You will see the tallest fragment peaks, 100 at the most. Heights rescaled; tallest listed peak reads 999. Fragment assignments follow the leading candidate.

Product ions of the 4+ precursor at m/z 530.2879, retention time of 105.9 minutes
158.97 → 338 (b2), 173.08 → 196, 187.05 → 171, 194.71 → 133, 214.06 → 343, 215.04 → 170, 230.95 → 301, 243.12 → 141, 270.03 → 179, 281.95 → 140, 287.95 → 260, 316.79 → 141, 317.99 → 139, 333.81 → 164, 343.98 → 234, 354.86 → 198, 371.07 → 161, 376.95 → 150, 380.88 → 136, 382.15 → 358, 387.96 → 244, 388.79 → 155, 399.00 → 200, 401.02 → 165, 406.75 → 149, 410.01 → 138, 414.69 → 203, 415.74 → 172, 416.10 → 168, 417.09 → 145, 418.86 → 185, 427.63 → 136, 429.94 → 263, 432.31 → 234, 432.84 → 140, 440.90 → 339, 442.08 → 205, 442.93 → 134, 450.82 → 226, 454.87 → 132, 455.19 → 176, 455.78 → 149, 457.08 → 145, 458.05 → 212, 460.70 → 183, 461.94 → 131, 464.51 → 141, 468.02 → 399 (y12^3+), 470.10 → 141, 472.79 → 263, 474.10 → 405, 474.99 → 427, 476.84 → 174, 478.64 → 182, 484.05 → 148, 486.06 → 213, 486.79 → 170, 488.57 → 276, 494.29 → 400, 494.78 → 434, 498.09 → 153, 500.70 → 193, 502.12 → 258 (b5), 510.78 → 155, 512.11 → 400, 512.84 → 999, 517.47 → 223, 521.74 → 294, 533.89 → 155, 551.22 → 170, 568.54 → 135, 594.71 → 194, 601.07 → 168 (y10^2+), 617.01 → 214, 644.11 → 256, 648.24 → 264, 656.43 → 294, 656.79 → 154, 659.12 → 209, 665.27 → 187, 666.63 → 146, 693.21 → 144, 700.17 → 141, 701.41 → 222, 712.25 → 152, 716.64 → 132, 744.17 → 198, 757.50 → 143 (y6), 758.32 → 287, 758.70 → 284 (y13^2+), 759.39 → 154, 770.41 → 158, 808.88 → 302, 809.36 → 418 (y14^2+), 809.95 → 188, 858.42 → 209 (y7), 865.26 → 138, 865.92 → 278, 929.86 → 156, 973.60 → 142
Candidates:
* TGTEITDAEVDKTIDILRK (99%)
Formula: C90H156N24O34
Precursor error: +0.4 ppm
Matched intensity: 10%
Cleavages seen: 7 of 18
Protein match: Trigger factor (tig, Q0KBK5)

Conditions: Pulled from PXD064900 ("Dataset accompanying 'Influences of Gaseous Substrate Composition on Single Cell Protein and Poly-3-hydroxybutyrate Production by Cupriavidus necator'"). Sample organism: Cupriavidus necator H16. Proteins were digested with trypsin. Recorded on Orbitrap Fusion Lumos. Fragment m/z values are accurate only to about 0.5.